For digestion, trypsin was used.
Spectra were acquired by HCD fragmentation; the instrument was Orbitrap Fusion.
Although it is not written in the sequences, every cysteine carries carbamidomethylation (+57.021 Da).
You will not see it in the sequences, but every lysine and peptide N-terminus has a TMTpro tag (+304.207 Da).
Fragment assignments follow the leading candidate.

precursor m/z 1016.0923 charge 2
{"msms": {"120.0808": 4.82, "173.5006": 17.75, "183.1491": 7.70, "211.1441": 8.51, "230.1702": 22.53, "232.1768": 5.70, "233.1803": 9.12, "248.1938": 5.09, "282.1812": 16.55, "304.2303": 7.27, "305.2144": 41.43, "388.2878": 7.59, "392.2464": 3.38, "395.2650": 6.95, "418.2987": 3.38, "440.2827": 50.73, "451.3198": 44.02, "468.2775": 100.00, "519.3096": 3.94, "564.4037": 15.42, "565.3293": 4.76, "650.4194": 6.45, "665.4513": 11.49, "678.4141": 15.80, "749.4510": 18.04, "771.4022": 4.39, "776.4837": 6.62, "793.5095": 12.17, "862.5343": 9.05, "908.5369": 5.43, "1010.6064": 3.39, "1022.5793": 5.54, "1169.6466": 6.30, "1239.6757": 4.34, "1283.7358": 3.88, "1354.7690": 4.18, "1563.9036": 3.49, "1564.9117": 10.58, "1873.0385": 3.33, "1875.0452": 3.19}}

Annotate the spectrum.
120.0808 is F immonium, 183.1491 is internal PL-CO, 211.1441 is internal PL, 282.1812 is internal PLA, 305.2144 is intact tag, 395.2650 is internal PLAL, 440.2827 is a1, 451.3198 is y1, 468.2775 is b1, 564.4037 is y2, 565.3293 is b2, 650.4194 is a3, 665.4513 is y3, 678.4141 is b3, 749.4510 is b4, 776.4837 is y4-NH3, 793.5095 is y4, 862.5343 is b5, 908.5369 is y5, 1022.5793 is y6, 1169.6466 is y7, 1563.9036 is y11

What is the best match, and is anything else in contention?
YPLALFNDQTLK (firm, 99%)

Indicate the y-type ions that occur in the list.
y1, y2, y3, y4, y5, y6, y7 and y11.